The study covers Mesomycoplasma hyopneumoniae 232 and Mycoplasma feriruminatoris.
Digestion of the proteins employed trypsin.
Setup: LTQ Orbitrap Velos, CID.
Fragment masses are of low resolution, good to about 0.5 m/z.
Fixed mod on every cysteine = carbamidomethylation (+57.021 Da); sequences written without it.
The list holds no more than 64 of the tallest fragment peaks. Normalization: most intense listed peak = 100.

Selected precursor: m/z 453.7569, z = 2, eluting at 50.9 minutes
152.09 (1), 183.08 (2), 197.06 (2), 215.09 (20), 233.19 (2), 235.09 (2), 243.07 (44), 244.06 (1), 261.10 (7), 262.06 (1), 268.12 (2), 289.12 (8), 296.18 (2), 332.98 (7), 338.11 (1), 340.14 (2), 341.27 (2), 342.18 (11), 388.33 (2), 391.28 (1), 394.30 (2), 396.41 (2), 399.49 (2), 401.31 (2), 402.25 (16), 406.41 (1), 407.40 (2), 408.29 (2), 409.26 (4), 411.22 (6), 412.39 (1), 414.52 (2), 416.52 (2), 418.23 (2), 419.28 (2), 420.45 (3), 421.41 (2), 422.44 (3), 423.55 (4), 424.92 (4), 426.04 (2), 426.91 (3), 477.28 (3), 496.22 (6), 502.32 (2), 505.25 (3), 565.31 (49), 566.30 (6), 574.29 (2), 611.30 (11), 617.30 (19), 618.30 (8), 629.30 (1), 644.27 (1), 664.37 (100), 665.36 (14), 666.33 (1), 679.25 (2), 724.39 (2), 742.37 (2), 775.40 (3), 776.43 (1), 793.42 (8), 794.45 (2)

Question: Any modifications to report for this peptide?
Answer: No.

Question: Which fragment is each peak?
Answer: 289.12 y2; 402.25 y3; 565.31 y4; 664.37 y5; 793.42 y6; 243.07 b2; 342.18 b3; 505.25 b4; 618.30 b5; 775.40 y6-H2O; 215.09 a2; 477.28 a4; 566.30 y4 13C; 665.36 y5 13C; 794.45 y6 13C

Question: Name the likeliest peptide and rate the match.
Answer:
1) LEVYINR [0.99]

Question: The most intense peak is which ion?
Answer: The peak at m/z 664.37 is assigned to y5, which represents the last 5 residues (VYINR), charge 1+.